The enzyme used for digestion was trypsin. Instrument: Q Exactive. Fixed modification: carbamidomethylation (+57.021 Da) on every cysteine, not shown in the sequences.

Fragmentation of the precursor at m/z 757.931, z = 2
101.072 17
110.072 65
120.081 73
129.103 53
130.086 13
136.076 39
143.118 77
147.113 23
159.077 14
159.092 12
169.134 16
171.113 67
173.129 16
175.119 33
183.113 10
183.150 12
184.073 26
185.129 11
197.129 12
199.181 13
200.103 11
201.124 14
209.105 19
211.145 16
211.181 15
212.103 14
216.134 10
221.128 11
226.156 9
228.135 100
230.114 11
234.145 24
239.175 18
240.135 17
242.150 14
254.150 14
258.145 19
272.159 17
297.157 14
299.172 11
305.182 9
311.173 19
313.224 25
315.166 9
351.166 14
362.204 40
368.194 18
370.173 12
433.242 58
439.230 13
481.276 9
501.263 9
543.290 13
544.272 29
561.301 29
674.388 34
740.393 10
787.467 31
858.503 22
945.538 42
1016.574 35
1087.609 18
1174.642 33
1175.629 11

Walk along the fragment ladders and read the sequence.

Neutral mass 1513.847 Da (precursor m/z 757.931, 2+).

y series read C-terminus first; origin at water plus a proton (19.018):
y1 147.113: +128.095 = K
y2 234.145: +87.032 = S
y3 305.182: +71.037 = A
y4 362.204: +57.022 = G
y5 433.242: +71.038 = A
y6 561.301: +128.059 = Q
y7 674.388: +113.087 = L/I
y8 787.467: +113.079 = L/I
y9 858.503: +71.036 = A
y10 945.538: +87.035 = S
y11 1016.574: +71.036 = A
y12 1087.609: +71.035 = A
y13 1174.642: +87.033 = S
Gap between the last y ion and the whole peptide (MH+): 340.21 = a gap that this step does not resolve

b-ion ladder, read starting at the N-terminus, from a single proton (1.007):
b2 171.113: +170.106 = possibly A + V, or G + L/I
b3 228.135: +57.022 = G

The complement of y 1174.642 lies 113.09 from b 228.135: L/I

Sequence with mass gaps: [gap 170.106]GLSAASALLQAGASK. Each L may be isoleucine.

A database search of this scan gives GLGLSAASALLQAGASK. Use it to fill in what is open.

GL weighs 170.106, for the gap of 170.106.
Peptide mass: 1513.846 Da (calculated).

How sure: near certain
What each peak is:
101.072: immonium Q
129.103: y1-H2O
130.086: y1-NH3
143.118: a2
147.113: y1
159.077: int(SA)
171.113: b2
173.129: int(LS-CO)
183.113: int(LS-H2O)
185.129: int(AL)
200.103: int(QA)
201.124: int(LS)
212.103: int(SAA-H2O)
216.134: y2-H2O
228.135: b3
230.114: int(SAA)
234.145: y2
240.135: int(GLS-H2O)
242.150: int(LQ)
254.150: int(LSA-H2O)
258.145: int(GLS)
272.159: int(LSA)
305.182: y3
362.204: y4
433.242: y5
481.276: b6-H2O
543.290: y6-H2O
544.272: y6-NH3
561.301: y6
674.388: y7
787.467: y8
858.503: y9
945.538: y10
1016.574: y11
1087.609: y12
1174.642: y13